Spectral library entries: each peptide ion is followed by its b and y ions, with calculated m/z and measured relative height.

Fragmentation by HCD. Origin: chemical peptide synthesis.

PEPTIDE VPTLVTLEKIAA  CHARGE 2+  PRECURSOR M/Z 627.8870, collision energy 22
* 583.363;100 b11(2+)
* 547.845;68 b10(2+)
* 578.353;62 y11(2+)
* 510.329;40 b5
* 745.445;40 y7
* 161.092;34 y2
* 411.260;30 b4
* 844.514;21 y8
* 1094.682;19 b10
* 531.314;13 y5
* 197.128;13 b2
* 644.398;13 y6
* 981.598;12 b9
* 491.303;12 b9(2+)
* 853.503;11 b8
* 298.176;11 b3
* 1058.646;11 y10
* 611.376;10 b6
* 402.271;8 y4
* 274.176;8 y3
* 724.460;7 b7
* 957.598;6 y9
* 529.826;4 y10(2+)
* 1155.698;2 y11
* 1165.719;2 b11
* 422.761;1 y8(2+)

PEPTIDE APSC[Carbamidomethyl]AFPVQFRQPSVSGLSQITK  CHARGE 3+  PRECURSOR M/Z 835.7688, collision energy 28
* 936.521;100 y17(2+)
* 1010.055;35 y18(2+)
* 1169.105;23 y21(2+)
* 1045.573;19 y19(2+)
* 634.265;19 b6
* 416.160;16 b4
* 169.097;14 b2
* 487.197;14 b5
* 248.160;12 y2
* 1125.589;11 y20(2+)
* 836.917;10 b15(2+)
* 256.129;8 b3
* 838.460;7 y15(2+)
* 774.431;7 y14(2+)
* 833.473;6 y8
* 1116.626;6 y11
* 887.994;5 y16(2+)
* 147.113;5 y1
* 700.896;4 y13(2+)
* 361.245;4 y3
* 695.340;3 b12(2+)
* 576.335;3 y5
* 908.944;2 b17(2+)
* 958.445;2 b9
* 558.817;2 y11(2+)
* 489.303;2 y4
* 880.433;2 b16(2+)
* 965.486;2 b18(2+)
* 631.311;1 b11(2+)
* 746.441;1 y7

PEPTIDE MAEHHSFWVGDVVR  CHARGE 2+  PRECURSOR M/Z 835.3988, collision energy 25
* 1064.552;100 y9
* 669.839;94 y11(2+)
* 1201.611;61 y10
* 606.245;55 b5
* 469.186;55 b4
* 734.360;38 y12(2+)
* 830.452;36 y7
* 977.520;35 y8
* 373.256;35 y3
* 545.304;32 y5
* 693.277;29 b6
* 601.309;24 y10(2+)
* 1297.542;21 b11
* 175.119;21 y1
* 1125.493;17 b9
* 840.346;17 b7
* 1026.425;9 b8
* 644.373;8 y6
* 769.879;7 y13(2+)

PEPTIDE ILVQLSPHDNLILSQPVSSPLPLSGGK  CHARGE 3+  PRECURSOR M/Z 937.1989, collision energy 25
* 569.827;100 y12(2+)
* 1138.647;90 y12
* 615.846;54 b11(2+)
* 227.175;48 b2
* 558.325;45 y6
* 672.388;37 b12(2+)
* 768.461;34 y8
* 942.525;29 y10
* 728.930;19 b13(2+)
* 454.302;18 b4
* 1343.768;17 b12
* 855.493;16 y9
* 567.386;16 b5
* 326.244;15 b3
* 1230.684;13 b11
* 348.188;13 y4
* 1231.704;11 b23(2+)
* 772.446;10 b14(2+)
* 261.156;9 y3
* 1041.594;8 y11
* 1456.852;7 b13
* 1353.737;7 y14
* 836.475;6 b15(2+)
* 654.419;6 b6
* 633.856;5 y13(2+)
* 1671.943;4 b15
* 1117.600;4 b10
* 1543.884;3 b14
* 1266.705;3 y13
* 1003.557;3 b9
* 733.914;3 y15(2+)
* 204.134;2 y2
* 1466.821;2 y15
* 671.409;2 y7
* 885.001;2 b16(2+)
* 384.734;2 y8(2+)
* 677.372;2 y14(2+)
* 1122.105;2 y22(2+)
* 1078.589;2 y21(2+)
* 147.113;1 y1
* 461.272;1 y5
* 428.250;1 y9(2+)
* 934.536;1 b17(2+)
* 1178.647;1 y23(2+)
* 502.282;1 b9(2+)
* 888.530;1 b8
* 978.052;1 b18(2+)
* 751.471;1 b7
* 1292.211;1 y25(2+)
* 1021.568;1 b19(2+)
* 521.301;1 y11(2+)
* 1070.094;1 b20(2+)
* 1242.677;1 y24(2+)
* 471.766;1 y10(2+)

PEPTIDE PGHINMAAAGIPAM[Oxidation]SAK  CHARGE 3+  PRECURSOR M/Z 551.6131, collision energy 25
* 620.307;100 y6
* 920.441;63 b10
* 310.657;39 y6(2+)
* 460.724;23 b10(2+)
* 396.695;17 b8(2+)
* 790.413;16 y8
* 792.382;12 b8
* 432.213;11 b9(2+)
* 361.176;10 b7(2+)
* 1033.525;10 b11
* 721.345;8 b7
* 861.450;8 y9
* 452.217;6 y4
* 932.487;6 y10
* 863.419;5 b9
* 733.391;3 y7
* 523.254;3 y5
* 325.658;3 b6(2+)
* 650.308;3 b6
* 718.345;3 b15(2+)
* 367.199;2 y7(2+)
* 147.113;2 y1
* 517.266;1 b11(2+)
* 405.224;1 b4
* 292.140;1 b3

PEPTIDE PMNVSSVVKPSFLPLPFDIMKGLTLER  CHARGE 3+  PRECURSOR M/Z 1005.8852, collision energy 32
* 710.387;100 y12(2+)
* 1419.766;75 y12
* 343.143;67 b3
* 688.399;47 y6
* 175.119;45 y1
* 442.212;37 b4
* 816.494;32 y7
* 1629.903;26 y14
* 815.455;25 y14(2+)
* 947.534;25 y8
* 814.413;25 b8
* 1037.574;21 y18(2+)
* 1386.745;19 b13
* 229.101;19 b2
* 1060.618;19 y9
* 715.344;18 b7
* 529.244;16 b5
* 742.403;15 b14(2+)
* 1287.722;14 y23(2+)
* 616.276;13 b6
* 1175.645;13 y10
* 417.246;13 y3
* 1596.882;12 b15
* 1101.621;10 y19(2+)
* 1322.714;10 y11
* 1273.661;9 b12
* 942.508;9 b9
* 1151.156;9 y20(2+)
* 945.531;8 y16(2+)
* 978.519;7 b18(2+)
* 304.162;7 y2
* 518.293;6 y4

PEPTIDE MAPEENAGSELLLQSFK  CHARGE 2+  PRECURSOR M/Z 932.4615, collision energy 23
* 831.423;100 y15(2+)
* 1121.620;9 y10
* 866.941;5 y16(2+)
* 1306.700;5 y12
* 1192.657;4 y11
* 509.272;4 y4
* 622.356;4 y5
* 381.213;3 y3
* 743.303;3 b7
* 1435.743;2 y13
* 735.440;2 y6
* 1661.838;2 y15
* 1064.599;2 y9
* 848.524;2 y7
* 558.223;2 b5
* 1242.567;1 b12
* 977.567;1 y8
* 203.085;1 b2
* 1483.710;1 b14
* 672.266;1 b6
* 1355.651;1 b13
* 429.180;1 b4
* 294.181;1 y2
* 1129.483;1 b11
* 147.113;1 y1
* 800.324;1 b8
* 1564.785;1 y14
* 718.375;1 y13(2+)

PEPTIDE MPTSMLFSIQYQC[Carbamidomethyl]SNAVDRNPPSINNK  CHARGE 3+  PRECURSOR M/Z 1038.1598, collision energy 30
* 769.420;100 y7
* 1153.053;70 y20(2+)
* 1226.587;69 y21(2+)
* 417.180;60 b4
* 375.199;44 y3
* 330.148;44 b3
* 1052.995;43 y18(2+)
* 1283.129;41 y22(2+)
* 661.305;41 b6
* 548.221;32 b5
* 988.966;27 y17(2+)
* 261.156;25 y2
* 229.101;23 b2
* 672.367;21 y6
* 1109.537;21 y19(2+)
* 907.434;20 y16(2+)
* 843.405;17 y15(2+)
* 808.373;17 b7
* 520.286;16 y9(2+)
* 488.283;9 y4
* 1442.689;9 y25(2+)
* 1392.166;9 y24(2+)
* 1136.548;8 b10
* 895.405;7 b8
* 147.113;7 y1
* 883.463;7 y8
* 763.390;6 y14(2+)
* 575.315;5 y5

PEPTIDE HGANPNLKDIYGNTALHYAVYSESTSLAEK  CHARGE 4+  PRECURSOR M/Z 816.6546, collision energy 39
* 380.168;100 b4
* 704.347;51 b7
* 591.263;50 b6
* 474.238;42 b9(2+)
* 195.088;39 b2
* 147.113;35 y1
* 347.193;31 y3
* 1114.526;25 y10
* 547.309;20 y5
* 735.388;19 y7
* 951.463;19 y9
* 276.155;19 y2
* 266.125;15 b3
* 606.308;12 b17(3+)
* 1284.632;12 y12
* 460.277;11 y4
* 1447.695;10 y13
* 684.341;10 b19(3+)
* 1213.595;10 y11
* 947.469;10 b9
* 783.887;9 b15(2+)
* 864.431;9 y8
* 1026.008;9 b19(2+)
* 530.780;9 b10(2+)
* 477.220;9 b5
* 908.958;8 b17(2+)
* 748.368;8 b14(2+)
* 840.429;7 b16(2+)
* 590.297;7 y16(3+)
* 648.356;7 y6
* 1075.542;6 b20(2+)
* 1584.754;6 y14
* 811.392;6 y22(3+)

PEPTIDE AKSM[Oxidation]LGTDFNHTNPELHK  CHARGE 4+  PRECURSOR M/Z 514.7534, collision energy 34
* 623.351;100 y5
* 147.113;91 y1
* 284.172;88 y2
* 676.323;78 y11(2+)
* 434.207;76 b4
* 397.256;56 y3
* 618.810;51 y10(2+)
* 726.847;51 y12(2+)
* 838.442;44 y7
* 755.358;43 y13(2+)
* 200.139;42 b2
* 488.254;41 y8(2+)
* 737.394;40 y6
* 312.179;37 y5(2+)
* 547.291;26 b5
* 717.328;21 b13(2+)
* 545.275;17 y9(2+)
* 705.360;16 b7
* 975.501;16 y8
* 604.312;15 b6
* 217.607;14 b4(2+)
* 830.375;14 b15(2+)
* 274.149;11 b5(2+)
* 287.171;11 b3